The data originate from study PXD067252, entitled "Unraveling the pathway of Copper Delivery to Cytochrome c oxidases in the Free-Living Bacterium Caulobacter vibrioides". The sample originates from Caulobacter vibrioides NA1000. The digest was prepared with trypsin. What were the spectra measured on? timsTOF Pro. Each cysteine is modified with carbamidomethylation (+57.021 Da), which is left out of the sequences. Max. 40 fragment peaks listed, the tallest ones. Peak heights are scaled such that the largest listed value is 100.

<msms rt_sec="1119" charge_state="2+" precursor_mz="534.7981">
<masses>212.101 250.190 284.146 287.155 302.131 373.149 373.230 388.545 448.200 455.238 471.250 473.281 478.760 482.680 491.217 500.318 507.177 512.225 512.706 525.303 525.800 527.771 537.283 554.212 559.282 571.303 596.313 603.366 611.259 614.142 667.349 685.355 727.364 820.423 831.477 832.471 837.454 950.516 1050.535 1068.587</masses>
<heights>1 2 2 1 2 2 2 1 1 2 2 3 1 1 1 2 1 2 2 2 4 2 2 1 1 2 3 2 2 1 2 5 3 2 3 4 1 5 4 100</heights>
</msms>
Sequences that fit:
  LNRPDALGGR [strong]
Modifications: none
Elemental formula: C44H77N17O14
Theoretical neutral mass: 1067.5836 Da
Backbone bonds with an ion: 4 of 9
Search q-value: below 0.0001
Measured neutral mass: 1067.582 Da
Identified fragments:
- 473.281: y5
- 685.355: y7
- 596.313: b5
- 667.349: b6
- 837.454: b8
- 820.423: b8-NH3
- 1068.587: precursor